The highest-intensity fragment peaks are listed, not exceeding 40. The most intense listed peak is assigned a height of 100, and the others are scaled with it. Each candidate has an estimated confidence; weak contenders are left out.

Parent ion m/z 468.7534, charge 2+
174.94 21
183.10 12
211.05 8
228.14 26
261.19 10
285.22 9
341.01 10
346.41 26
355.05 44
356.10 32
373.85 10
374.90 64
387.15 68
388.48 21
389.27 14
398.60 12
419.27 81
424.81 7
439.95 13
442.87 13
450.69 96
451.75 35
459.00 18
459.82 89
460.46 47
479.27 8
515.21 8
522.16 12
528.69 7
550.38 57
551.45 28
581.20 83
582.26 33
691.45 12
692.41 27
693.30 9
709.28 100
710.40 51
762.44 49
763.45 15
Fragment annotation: 174.94 -> y1 +R, 387.15 -> y3 +PD, 581.20 -> y4 +H[+57.0215], 709.28 -> y5 +Q, 355.05 -> y5^2, 419.27 -> y6^2 +K, 228.14 -> b2 +VK, 550.38 -> b4 +QH[+57.0215], 762.44 -> b6 +PD, 211.05 -> b2-NH3, 459.82 -> parent-H2O^2, 551.45 -> b4+i, 582.26 -> y4+i, 710.40 -> y5+i, 763.45 -> b6+i
Peptide: VKQH[+57.0215]PDR (prob. 0.90)
Error: -1.6 ppm | Bonds covered: 5 of 6 | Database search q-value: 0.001 | Protein match: Probable M18 family aminopeptidase 2 (apeB, P9WHT1) | Order not shown by the fragments: P5-D6

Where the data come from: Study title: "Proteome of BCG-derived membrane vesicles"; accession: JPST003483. The sample derives from Mycobacterium tuberculosis variant bovis BCG. Experimental condition: strain: BCG; material: membrane vesicles; extract: SDS-PAGE in-gel tryptic digest. The proteins underwent trypsin digestion. Acquisition was done on LTQ Orbitrap Velos Pro. Fragments were measured at unit resolution, so match them within 0.5 m/z.